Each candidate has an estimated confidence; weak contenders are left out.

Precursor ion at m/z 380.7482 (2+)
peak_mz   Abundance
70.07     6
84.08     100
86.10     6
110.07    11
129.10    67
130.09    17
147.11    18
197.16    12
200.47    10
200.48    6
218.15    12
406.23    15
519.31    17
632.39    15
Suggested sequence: KIISTAK, probability 99%
Mods: none | Chemical formula: C34H65N9O10 | Calculated monoisotopic mass: 759.4854 Da | Precursor mass error: -4.7 ppm | Explained intensity: 86% | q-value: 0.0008 | Source protein: 2-iminobutanoate/2-iminopropanoate deaminase (RIDA, Q3T114) | Position in protein: 7-13 | Order not shown by the fragments: S4-T5
Annotation: y1 147.11, y2 218.15, y4 406.23, y5 519.31, y6 632.39, y1-H2O 129.10, y1-NH3 130.09, imm K-NH3 84.08, imm L/I 86.10

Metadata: Sample organism: Bos taurus. Conditions of this sample: strain: TBL20 (BL20 infected with Theileria annulata Hissar); material: extracellular vesicles from culture supernatant; treatment: Theileria annulata infection; time: 12 hours conditioning; medium: RPMI with 20% EV-depleted fetal calf serum; extract: ultracentrifugation EV pellet, tryptic digest. Proteins were subjected to digestion with trypsin. The experiment used Q Exactive as its mass spectrometer.